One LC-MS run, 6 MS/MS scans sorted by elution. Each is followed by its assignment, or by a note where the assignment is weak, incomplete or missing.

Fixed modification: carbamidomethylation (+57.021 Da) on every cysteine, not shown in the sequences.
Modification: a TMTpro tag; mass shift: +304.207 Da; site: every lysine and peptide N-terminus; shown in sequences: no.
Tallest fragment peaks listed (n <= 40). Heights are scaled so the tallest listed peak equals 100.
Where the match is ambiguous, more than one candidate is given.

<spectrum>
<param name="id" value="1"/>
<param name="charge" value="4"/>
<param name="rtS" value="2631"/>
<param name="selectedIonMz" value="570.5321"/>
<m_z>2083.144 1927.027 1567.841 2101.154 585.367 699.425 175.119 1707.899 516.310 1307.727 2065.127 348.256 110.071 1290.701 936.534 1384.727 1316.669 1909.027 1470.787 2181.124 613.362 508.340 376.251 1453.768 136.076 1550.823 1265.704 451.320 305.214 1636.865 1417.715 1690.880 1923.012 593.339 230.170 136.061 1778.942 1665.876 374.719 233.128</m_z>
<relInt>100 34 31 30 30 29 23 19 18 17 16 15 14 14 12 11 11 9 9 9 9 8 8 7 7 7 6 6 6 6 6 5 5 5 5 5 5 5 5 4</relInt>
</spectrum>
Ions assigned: 136.076 imm Y | 175.119 y1 | 305.214 whole tag | 348.256 a1 | 376.251 b1 | 516.310 b3-98 | 613.362 b4-98 | 699.425 y6 | 936.534 y9-98 | 1307.727 y12-98 | 1470.787 y13-98 | 1567.841 y14-98
Peptide candidates:
1. AAS(ph)PYSQRPAS(ph)PTAVRR - 0.85
2. something unlisted - 0.15
Modifications: phosphorylation on S3 and phosphorylation on S11
Precursor neutral mass: 2278.099 Da
Order taken from the database: A2-S11, P12-R16

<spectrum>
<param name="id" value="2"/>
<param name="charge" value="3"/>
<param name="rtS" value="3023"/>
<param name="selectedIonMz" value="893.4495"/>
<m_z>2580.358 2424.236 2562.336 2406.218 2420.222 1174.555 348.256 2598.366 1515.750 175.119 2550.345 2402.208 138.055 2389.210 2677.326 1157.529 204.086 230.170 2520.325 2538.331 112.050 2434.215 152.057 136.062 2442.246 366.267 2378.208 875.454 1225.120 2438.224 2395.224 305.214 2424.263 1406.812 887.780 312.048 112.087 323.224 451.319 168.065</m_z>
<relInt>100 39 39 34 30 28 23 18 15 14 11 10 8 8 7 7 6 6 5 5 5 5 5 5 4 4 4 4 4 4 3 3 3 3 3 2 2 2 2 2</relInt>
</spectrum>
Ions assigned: 112.087 imm R-17 | 175.119 y1 | 305.214 whole tag | 887.780 parent-17(3+) | 1157.529 y9-17 | 1174.555 y9 | 1406.812 b8-98 | 1515.750 y12 | 2406.218 b16-98
Peptide candidates:
1. GS(ph)SKDLLDNQSQEEQRR - 0.35
2. GSS(ph)KDLLDNQSQEEQRR - 0.25
3. something unlisted - 0.40
The doubt is over which residue is modified.
Precursor neutral mass: 2677.327 Da

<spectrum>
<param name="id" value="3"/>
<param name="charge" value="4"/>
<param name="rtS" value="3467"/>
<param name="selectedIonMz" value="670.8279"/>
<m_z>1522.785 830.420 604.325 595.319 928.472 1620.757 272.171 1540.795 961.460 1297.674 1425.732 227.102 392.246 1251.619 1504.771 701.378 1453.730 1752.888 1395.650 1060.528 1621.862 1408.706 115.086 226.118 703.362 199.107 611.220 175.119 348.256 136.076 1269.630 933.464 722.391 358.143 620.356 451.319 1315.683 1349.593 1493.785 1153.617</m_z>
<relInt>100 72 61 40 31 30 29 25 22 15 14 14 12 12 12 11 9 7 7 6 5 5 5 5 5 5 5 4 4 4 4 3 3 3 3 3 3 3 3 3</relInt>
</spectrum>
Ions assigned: 175.119 y1 | 199.107 PE-28 internal | 226.118 PQ internal | 227.102 PE internal | 272.171 y2 | 358.143 PEM internal | 392.246 b1 | 595.319 y5 | 604.325 b3 | 701.378 b4 | 830.420 b5 | 933.464 a6 | 961.460 b6 | 1060.528 b7 | 1153.617 y10-98 | 1297.674 y12-98 | 1395.650 y12 | 1425.732 y13-98 | 1522.785 y14-98 | 1620.757 y14 | 1621.862 y15-98 | 1752.888 y16-98
Peptide candidates:
1. SPDPEMVPQGSPVRHS(ph)PPEPR - 0.70
2. SPDPEMVPQGS(ph)PVRHSPPEPR - 0.25
The doubt is over which residue is modified.
Precursor neutral mass: 2679.282 Da

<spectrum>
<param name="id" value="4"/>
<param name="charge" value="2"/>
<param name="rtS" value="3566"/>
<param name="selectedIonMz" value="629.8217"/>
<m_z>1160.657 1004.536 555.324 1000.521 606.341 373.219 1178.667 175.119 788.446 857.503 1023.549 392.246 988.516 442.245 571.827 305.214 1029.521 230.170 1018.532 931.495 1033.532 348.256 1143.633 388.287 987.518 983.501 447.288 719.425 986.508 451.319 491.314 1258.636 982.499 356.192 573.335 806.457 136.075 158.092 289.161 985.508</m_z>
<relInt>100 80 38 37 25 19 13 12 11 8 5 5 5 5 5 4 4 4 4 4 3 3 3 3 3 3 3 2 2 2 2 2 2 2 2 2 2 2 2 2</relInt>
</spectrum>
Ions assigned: 158.092 y1-17 | 175.119 y1 | 305.214 whole tag | 356.192 y3-17 | 373.219 y3 | 392.246 b1 | 442.245 y4-98 | 491.314 b2 | 555.324 y5-98 | 606.341 b3 | 719.425 b4 | 788.446 b5-98 | 1258.636 parent
Peptide candidates:
1. SVDIS(ph)PTR - 0.99
Modifications: phosphorylation on S5
Precursor neutral mass: 1257.629 Da
Order taken from the database: P6-T7

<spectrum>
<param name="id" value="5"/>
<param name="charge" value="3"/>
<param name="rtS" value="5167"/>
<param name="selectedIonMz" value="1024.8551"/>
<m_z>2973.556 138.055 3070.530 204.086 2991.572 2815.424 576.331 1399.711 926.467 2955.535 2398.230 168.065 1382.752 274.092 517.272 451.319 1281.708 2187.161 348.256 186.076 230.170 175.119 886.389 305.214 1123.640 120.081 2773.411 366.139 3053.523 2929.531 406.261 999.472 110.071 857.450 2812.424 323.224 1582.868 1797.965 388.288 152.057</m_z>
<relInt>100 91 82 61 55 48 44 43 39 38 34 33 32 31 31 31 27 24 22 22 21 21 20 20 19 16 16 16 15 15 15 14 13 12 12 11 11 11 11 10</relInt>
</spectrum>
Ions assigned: 120.081 imm F | 175.119 y1 | 305.214 whole tag | 406.261 b1 | 517.272 y5 | 576.331 b3-98 | 886.389 b5 | 999.472 b6 | 1123.640 y8 | 1281.708 y10 | 1382.752 y11 | 1582.868 y13 | 1797.965 y15 | 2187.161 y18
Peptide candidates:
1. TTS(ph)PDLFESQSLTSASSKPSSAR - 0.85
2. TT(ph)SPDLFESQSLTSASSKPSSAR - 0.10
The doubt is over which residue is modified.
Modifications: phosphorylation on S3
Precursor neutral mass: 3071.543 Da
Order taken from the database: T2-D5, F7-E8, S9-Q10, S11-L12, S14-A15, S16-K18, P19-A22

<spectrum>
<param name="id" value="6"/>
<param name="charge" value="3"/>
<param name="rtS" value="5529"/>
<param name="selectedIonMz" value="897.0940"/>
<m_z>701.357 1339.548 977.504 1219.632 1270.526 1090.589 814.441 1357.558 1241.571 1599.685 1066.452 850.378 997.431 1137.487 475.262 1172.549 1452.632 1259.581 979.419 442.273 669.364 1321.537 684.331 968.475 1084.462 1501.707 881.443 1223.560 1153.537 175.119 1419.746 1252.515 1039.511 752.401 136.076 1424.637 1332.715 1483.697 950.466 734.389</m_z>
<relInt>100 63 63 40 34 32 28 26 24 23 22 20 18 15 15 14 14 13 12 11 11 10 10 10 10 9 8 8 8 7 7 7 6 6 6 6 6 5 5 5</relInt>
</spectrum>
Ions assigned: 136.076 imm Y | 175.119 y1 | 442.273 b1 | 475.262 y4 | 669.364 b4-98 | 684.331 y6-17 | 701.357 y6 | 814.441 y7 | 850.378 b5-18 | 977.504 y8 | 979.419 b6-18 | 997.431 b6 | 1066.452 b7-18 | 1084.462 b7 | 1090.589 y9 | 1137.487 b8-18 | 1172.549 b9-98 | 1219.632 y10 | 1252.515 b9-18 | 1259.581 b10-98 | 1270.526 b9 | 1332.715 y11 | 1339.548 b10-18 | 1357.558 b10 | 1419.746 y12 | 1452.632 b11-18 | 1501.707 b12-98 | 1599.685 b12
Peptide candidates:
1. HS(ph)SATESADSIEIYIPEAQTR - 0.50
2. HSS(ph)ATESADSIEIYIPEAQTR - 0.45
The doubt is over which residue is modified.
Precursor neutral mass: 2688.260 Da

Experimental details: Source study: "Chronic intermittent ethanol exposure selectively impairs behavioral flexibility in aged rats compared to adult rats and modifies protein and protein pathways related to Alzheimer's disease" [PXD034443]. The origin of the sample is Rattus norvegicus. Digestion protease: trypsin. Which instrument? Q Exactive HF.